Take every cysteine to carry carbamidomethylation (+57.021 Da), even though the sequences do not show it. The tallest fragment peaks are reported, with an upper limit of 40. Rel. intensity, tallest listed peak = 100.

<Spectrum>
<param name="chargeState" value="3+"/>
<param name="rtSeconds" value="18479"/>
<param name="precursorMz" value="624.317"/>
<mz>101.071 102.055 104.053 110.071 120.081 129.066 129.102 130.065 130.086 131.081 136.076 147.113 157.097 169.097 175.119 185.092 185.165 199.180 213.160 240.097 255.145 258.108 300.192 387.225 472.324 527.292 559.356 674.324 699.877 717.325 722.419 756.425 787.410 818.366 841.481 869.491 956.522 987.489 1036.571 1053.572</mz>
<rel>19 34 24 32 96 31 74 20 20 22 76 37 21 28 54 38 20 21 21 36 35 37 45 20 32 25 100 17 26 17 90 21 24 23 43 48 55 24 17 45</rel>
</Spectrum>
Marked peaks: 175.119 y1+ +R, 472.324 y4+ +ALL, 559.356 y5+ +S, 722.419 y6+ +Y, 869.491 y7+ +F, 956.522 y8+ +S, 1053.572 y9+ +P, 527.292 y9++, 717.325 b7+, 818.366 b8+ +T, 101.071 int. AG-CO, 129.066 int. AG, 157.097 int. PS-CO, 185.092 int. PS, 240.097 int. EAG-H2O, 258.108 int. EAG, 102.055 immonium E, 104.053 immonium M, 120.081 immonium F, 136.076 immonium Y
Potential peptides:
1. MKEAGAETPSFYSALLR - very strong, 99%
Modified residues: none
Chemical formula: C83H131N21O26S
Share of listed intensity explained: 61%
From protein: EF-hand calcium-binding domain-containing protein 6 (EFCAB6, Q5THR3)
Stretches of unproven order: M1-E7, A14-L16

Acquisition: The sample originates from Homo sapiens. Sample details: material: ejaculated spermatozoa. For digestion, trypsin was used. Acquired with HCD fragmentation.